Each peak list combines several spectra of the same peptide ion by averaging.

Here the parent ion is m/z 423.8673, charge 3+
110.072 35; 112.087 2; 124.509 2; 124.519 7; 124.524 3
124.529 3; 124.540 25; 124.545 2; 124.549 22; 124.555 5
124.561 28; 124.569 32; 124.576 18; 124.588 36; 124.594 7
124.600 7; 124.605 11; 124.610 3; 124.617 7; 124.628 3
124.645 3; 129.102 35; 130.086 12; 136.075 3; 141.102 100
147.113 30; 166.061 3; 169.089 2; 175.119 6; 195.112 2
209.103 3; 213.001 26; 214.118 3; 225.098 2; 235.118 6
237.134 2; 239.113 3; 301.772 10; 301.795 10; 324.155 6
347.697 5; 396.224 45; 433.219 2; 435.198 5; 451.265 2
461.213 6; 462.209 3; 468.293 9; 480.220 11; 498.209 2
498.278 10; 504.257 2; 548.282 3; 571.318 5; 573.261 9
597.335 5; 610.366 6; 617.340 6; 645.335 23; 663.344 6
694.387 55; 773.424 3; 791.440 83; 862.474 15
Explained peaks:
147.11	y1+ +K
468.29	y4+ +HAI
597.34	y5+ +E
694.39	y6+ +P
347.70	y6++
791.44	y7+ +P
396.22	y7++
862.47	y8+ +A
129.10	y1-H2O+
130.09	y1-NH3+
451.27	y4-NH3+
773.42	y7-H2O+
324.16	int PPE
435.20	int PEHA
461.21	int PPEH
548.28	int PEHAI
645.34	int PPEHAI
110.07	H immonium
462.21	int PPEH isotope
First choice: T[+79.9663]EPAPPEHAIK (99%)
Formula: C53H85N14O20P; Calculated mass: 1268.5802 Da; Explained intensity: 45%; Cleavages seen: 6 of 10; Protein match: Cell division activator CedA (cedA, P0AE60); Protein's organism: Escherichia coli; Order taken from the database: T1-P3, H8-I10

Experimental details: Organism(s): Escherichia coli. Fragmentation was carried out by HCD.